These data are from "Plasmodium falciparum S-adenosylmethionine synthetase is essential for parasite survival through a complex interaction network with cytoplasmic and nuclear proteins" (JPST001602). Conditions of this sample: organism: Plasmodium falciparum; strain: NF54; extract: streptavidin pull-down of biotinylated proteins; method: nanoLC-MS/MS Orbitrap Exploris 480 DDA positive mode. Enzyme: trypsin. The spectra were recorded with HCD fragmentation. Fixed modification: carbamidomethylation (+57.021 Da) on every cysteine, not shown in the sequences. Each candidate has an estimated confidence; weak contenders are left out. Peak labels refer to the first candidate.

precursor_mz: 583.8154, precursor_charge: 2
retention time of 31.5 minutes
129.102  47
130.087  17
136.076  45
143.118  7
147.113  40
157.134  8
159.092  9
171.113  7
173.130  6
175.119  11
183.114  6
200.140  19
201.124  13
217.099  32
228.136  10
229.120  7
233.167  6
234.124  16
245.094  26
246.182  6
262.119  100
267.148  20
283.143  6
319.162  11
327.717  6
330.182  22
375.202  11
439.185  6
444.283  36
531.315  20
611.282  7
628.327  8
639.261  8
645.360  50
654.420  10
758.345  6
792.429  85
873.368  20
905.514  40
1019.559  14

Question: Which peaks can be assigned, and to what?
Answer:
y1 147.113
y2 246.182
y4 444.283
y5 531.315
y6 645.360
y7 792.429
y8 905.514
y9 1019.559
b2 262.119
b3 375.202
y1-H2O 129.102
y1-NH3 130.087
y6-NH3 628.327
b2-NH3 245.094
a2 234.124
int(TV-CO) 173.130
int(TV-H2O) 183.114
int(NI-CO) 200.140
int(TV) 201.124
int(NI) 228.136

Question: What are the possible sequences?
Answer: FNIFNSPTVK
Match probability: 99%
Competing matches: -

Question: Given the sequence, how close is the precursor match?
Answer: theoretical_mz=583.8139; error=+2.6 ppm.

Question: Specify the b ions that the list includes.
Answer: b2 and b3.